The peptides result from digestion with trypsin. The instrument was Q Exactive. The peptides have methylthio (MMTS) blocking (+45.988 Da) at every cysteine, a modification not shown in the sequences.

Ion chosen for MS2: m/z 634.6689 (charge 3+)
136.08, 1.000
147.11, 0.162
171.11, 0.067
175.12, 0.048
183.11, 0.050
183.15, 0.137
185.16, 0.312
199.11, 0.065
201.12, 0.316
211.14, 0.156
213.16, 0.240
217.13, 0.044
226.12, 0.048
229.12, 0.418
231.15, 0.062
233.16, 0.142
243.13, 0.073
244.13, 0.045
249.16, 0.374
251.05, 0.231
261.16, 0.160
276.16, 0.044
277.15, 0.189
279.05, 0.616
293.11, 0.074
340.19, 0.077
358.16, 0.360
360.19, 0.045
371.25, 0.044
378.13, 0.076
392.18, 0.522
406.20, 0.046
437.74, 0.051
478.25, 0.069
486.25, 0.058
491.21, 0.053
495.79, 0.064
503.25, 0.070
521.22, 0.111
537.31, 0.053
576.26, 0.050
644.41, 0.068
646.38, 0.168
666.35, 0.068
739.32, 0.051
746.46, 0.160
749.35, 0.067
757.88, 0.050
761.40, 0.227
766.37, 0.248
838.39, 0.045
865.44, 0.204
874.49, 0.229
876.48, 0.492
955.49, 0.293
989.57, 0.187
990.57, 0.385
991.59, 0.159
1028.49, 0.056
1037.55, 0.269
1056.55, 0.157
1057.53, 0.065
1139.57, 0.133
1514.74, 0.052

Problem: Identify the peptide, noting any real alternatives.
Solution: KFLFDDVYLDKEIEK
Confidence in the match: high

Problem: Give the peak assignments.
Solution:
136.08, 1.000 imm(Y)
147.11, 0.162 y1
171.11, 0.067 ?
175.12, 0.048 ?
183.11, 0.050 ?
183.15, 0.137 ?
185.16, 0.312 ?
199.11, 0.065 ?
201.12, 0.316 ?
211.14, 0.156 ?
213.16, 0.240 ?
217.13, 0.044 ?
226.12, 0.048 ?
229.12, 0.418 ?
231.15, 0.062 ?
233.16, 0.142 ?
243.13, 0.073 ?
244.13, 0.045 ?
249.16, 0.374 ?
251.05, 0.231 ?
261.16, 0.160 ?
276.16, 0.044 y2
277.15, 0.189 ?
279.05, 0.616 ?
293.11, 0.074 ?
340.19, 0.077 ?
358.16, 0.360 ?
360.19, 0.045 ?
371.25, 0.044 b3-H2O
378.13, 0.076 internal FDD
392.18, 0.522 internal YLD
406.20, 0.046 ?
437.74, 0.051 y7++
478.25, 0.069 ?
486.25, 0.058 internal LDKE
491.21, 0.053 internal LFDD
495.79, 0.064 ?
503.25, 0.070 ?
521.22, 0.111 ?
537.31, 0.053 ?
576.26, 0.050 ?
644.41, 0.068 ?
646.38, 0.168 y5
666.35, 0.068 ?
739.32, 0.051 ?
746.46, 0.160 ?
749.35, 0.067 b6-NH3
757.88, 0.050 ?
761.40, 0.227 y6
766.37, 0.248 b6
838.39, 0.045 ?
865.44, 0.204 b7
874.49, 0.229 y7
876.48, 0.492 ?
955.49, 0.293 ?
989.57, 0.187 ?
990.57, 0.385 ?
991.59, 0.159 ?
1028.49, 0.056 b8
1037.55, 0.269 y8
1056.55, 0.157 ?
1057.53, 0.065 ?
1139.57, 0.133 ?
1514.74, 0.052 ?

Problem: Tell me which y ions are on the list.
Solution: y1, y2, y5, y6, y7 and y8.